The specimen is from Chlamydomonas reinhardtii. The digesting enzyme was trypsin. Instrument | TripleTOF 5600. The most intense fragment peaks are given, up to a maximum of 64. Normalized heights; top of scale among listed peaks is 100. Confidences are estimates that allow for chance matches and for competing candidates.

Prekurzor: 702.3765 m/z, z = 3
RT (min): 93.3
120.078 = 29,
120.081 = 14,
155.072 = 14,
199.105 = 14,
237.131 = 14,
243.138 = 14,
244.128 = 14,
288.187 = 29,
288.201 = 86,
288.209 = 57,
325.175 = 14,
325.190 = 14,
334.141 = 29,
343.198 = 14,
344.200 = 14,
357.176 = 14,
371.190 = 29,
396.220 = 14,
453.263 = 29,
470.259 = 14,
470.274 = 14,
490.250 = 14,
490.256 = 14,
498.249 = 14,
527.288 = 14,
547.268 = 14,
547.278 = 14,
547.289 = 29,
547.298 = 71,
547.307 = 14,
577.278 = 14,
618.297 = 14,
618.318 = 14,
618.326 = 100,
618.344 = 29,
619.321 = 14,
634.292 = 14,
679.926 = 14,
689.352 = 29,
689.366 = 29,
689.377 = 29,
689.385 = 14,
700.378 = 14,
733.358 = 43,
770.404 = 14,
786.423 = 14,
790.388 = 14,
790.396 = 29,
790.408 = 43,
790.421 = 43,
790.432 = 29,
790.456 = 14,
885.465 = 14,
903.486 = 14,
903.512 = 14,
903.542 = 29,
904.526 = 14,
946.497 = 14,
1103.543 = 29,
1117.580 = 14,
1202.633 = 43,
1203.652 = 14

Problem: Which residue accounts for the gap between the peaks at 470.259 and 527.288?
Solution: The gap amounts to 57.029; the matching residue is glycine (G) at residue mass 57.021.

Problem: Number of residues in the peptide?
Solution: Residues: 22.

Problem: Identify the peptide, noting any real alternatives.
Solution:
* EAGIVGSGVAFDVLTAAGSDLR (prob. 99%)

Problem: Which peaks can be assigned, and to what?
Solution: 288.201 -> y_2, 790.408 -> y_8, 334.141 -> int AFD, 371.190 -> b_4, 547.289 -> y_5, 689.352 -> y_7, 1103.543 -> b_12, 120.081 -> immonium F, 244.128 -> int VGS, 343.198 -> a_4, 470.259 -> b_5, 490.256 -> y_4, 527.288 -> b_6, 618.318 -> y_6, 770.404 -> b_9, 885.465 -> y_9-H2O, 903.486 -> y_9, 1117.580 -> y_11

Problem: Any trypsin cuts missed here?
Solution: No missed cleavages.